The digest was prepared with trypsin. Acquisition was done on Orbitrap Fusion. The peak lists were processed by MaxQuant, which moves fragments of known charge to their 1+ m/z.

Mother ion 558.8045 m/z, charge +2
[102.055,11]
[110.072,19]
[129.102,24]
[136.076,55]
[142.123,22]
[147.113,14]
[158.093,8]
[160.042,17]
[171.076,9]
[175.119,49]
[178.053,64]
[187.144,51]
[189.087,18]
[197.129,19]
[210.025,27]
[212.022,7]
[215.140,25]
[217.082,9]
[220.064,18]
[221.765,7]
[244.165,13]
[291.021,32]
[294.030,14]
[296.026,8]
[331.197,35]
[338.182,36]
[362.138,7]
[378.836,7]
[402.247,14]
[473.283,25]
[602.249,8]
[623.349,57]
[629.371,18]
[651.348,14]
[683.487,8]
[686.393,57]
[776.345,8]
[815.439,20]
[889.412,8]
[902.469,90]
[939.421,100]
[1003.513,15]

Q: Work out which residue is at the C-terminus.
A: That is arginine (R).

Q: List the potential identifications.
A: ITSEGGVAAGVR (confidence 0.99)

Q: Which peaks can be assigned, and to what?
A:
102.06: Imm-E
158.09: y1-NH3
175.12: y1
187.14: a2
197.13: b2-H2O
215.14: b2
402.25: y4
473.28: y5
629.37: y7
686.39: y8
815.44: y9
902.47: y10
1003.51: y11

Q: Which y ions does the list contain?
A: y1, y4, y5, y7, y8, y9, y10 and y11.

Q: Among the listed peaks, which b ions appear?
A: b2.

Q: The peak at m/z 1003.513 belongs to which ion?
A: For m/z 1003.513, the assignment is y11: the last 11 residues (TSEGGVAAGVR), charge 1+.

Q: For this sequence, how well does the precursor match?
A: Expected m/z 558.8040; deviation +0.9 ppm.